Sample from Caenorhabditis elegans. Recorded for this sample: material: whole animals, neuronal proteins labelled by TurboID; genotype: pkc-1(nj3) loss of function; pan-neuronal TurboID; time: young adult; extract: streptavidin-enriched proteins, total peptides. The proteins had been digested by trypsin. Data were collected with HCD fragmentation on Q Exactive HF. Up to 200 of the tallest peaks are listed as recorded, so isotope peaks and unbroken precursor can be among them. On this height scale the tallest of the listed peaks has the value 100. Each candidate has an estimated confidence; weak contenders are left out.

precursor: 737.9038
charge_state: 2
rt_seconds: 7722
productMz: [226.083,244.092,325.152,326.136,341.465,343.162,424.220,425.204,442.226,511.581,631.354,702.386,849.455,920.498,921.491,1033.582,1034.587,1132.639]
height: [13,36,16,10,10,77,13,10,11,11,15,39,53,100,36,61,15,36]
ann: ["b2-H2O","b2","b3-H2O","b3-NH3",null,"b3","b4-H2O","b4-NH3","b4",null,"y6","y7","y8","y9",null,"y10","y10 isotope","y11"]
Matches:
1) QDVVIAFASALNAR	very strong
Elemental formula: C65H107N19O20
Calculated monoisotopic mass: 1473.7940 Da
Matched intensity: 90%
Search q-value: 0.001
Protein match: Propionyl-CoA carboxylase alpha chain, mitochondrial (pcca-1, Q19842)
Species: Caenorhabditis elegans
Residues the ladder does not order: Q1-D2, S9-R14